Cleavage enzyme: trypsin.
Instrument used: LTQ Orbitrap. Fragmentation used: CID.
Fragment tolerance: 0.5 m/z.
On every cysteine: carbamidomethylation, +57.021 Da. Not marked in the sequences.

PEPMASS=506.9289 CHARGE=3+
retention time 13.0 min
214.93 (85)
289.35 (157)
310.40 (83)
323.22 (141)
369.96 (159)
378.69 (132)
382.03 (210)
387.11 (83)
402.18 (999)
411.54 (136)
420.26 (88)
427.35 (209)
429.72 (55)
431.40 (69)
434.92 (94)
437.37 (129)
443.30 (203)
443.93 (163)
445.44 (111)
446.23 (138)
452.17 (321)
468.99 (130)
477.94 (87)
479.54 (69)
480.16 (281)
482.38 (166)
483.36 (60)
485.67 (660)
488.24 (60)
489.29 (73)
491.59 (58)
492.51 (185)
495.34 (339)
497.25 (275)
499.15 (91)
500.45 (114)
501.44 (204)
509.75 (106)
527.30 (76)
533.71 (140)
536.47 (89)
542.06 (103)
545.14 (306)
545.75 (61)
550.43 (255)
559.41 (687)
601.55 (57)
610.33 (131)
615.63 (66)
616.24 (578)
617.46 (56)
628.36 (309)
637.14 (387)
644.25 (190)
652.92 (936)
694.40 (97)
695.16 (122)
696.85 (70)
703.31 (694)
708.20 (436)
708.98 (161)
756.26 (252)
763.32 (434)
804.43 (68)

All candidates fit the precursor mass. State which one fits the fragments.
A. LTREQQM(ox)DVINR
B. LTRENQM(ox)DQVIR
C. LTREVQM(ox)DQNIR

Answer: A

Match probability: 99%
Matched peaks:
* 214.93 = b2
* 378.69 = b6^2+
* 382.03 = y6^2+
* 402.18 = y3
* 446.23 = y7^2+
* 452.17 = b7^2+
* 509.75 = b8^2+
* 559.41 = b9^2+
* 610.33 = b5-H2O
* 615.63 = b10^2+
* 616.24 = y5
* 628.36 = b5
* 652.92 = y10^2+
* 703.31 = y11^2+
* 756.26 = b6
* 763.32 = y6